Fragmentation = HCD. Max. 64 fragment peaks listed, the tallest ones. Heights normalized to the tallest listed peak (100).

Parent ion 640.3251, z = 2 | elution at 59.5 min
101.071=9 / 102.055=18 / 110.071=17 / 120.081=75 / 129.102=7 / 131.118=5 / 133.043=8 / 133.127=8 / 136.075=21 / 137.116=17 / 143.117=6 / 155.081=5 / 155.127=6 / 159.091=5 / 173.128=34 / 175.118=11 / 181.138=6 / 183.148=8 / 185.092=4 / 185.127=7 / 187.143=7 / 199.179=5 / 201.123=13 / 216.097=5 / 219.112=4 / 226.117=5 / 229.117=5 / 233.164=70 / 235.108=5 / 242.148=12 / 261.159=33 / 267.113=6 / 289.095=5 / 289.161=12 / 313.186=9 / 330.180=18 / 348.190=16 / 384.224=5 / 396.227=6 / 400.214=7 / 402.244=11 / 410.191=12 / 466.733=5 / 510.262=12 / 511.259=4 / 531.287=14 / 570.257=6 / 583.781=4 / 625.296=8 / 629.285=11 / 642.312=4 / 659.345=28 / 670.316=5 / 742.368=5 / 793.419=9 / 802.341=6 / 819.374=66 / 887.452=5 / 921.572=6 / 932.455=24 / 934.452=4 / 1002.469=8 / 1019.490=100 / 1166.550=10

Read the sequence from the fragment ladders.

Neutral mass 1278.636 Da (precursor m/z 640.3251, 2+).

y ladder, starting at 19.018 for water plus a proton, read from the C-terminus:
y1 175.118: +156.100 = R
y2 289.161: +114.043 = N
y3 402.244: +113.083 = L/I
y4 531.287: +129.043 = E
y5 659.345: +128.058 = Q
y6 819.374: +160.029 = C(+57.02)
y7 932.455: +113.081 = L/I
y8 1019.490: +87.035 = S
y9 1166.550: +147.060 = F
Mass difference, last y ion to MH+: 113.09 = L/I

b series, read from the N-terminus, beginning at a proton (1.007):
b2 261.159: +260.152 = a gap that fits F + L/I (order open)
b3 348.190: +87.031 = S

So the match is LFSLC(+57.02)QEINR, and its mass works out to 1278.639 Da. The steps do not tell L from I, so the letters chosen there are not shown by the ladders.

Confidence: 0.99
Interpreted peaks: 175.118 (y1); 289.161 (y2); 402.244 (y3); 531.287 (y4); 659.345 (y5); 330.180 (y5(2+)); 819.374 (y6); 410.191 (y6(2+)); 932.455 (y7); 466.733 (y7(2+)); 1019.490 (y8); 1166.550 (y9); 583.781 (y9(2+)); 261.159 (b2); 348.190 (b3); 642.312 (y5-NH3); 802.341 (y6-NH3); 1002.469 (y8-NH3); 233.164 (a2); 173.128 (internal-SL-CO); 201.123 (internal-SL); 235.108 (internal-FS); 289.095 (internal-C(+57.02)Q); 101.071 (immonium Q); 102.055 (immonium E); 120.081 (immonium F); 133.043 (immonium C(cam))